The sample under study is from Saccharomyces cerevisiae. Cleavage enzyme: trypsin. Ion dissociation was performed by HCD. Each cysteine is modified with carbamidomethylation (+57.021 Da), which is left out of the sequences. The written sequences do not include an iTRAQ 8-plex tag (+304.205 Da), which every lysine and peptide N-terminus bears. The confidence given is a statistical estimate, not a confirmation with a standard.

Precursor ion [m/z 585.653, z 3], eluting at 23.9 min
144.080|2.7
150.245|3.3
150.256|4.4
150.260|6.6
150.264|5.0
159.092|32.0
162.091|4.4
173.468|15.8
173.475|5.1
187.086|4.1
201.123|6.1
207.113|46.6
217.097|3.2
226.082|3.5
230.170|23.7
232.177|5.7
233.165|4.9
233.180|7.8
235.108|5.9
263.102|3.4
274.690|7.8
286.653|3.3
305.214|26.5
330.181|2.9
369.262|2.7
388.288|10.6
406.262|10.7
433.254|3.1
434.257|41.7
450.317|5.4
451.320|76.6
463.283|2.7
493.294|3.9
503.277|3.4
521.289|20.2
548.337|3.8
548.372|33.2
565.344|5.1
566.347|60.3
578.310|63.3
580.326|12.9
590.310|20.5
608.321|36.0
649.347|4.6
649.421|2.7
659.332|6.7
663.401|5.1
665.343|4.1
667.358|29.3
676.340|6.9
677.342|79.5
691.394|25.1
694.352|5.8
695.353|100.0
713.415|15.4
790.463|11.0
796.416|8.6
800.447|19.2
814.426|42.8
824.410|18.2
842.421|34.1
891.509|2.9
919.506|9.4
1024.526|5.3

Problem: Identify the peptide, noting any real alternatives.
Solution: {"ESSSFISFDK": 0.99}

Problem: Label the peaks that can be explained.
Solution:
695.353	b4
677.342	b4-H2O
451.320	y1
566.347	y2
207.113	int. SF-CO
814.426	a5
434.257	b1
608.321	b3
842.421	b5
667.358	a4
305.214	cleaved tag
590.310	b3-H2O
521.289	b2
800.447	y4
824.410	b5-H2O
713.415	y3
580.326	a3
406.262	a1
201.123	int. IS
235.108	int. SF
1024.526	b7-H2O
493.294	a2
548.337	y2-H2O
263.102	int. FD
503.277	b2-H2O
217.097	int. SF-H2O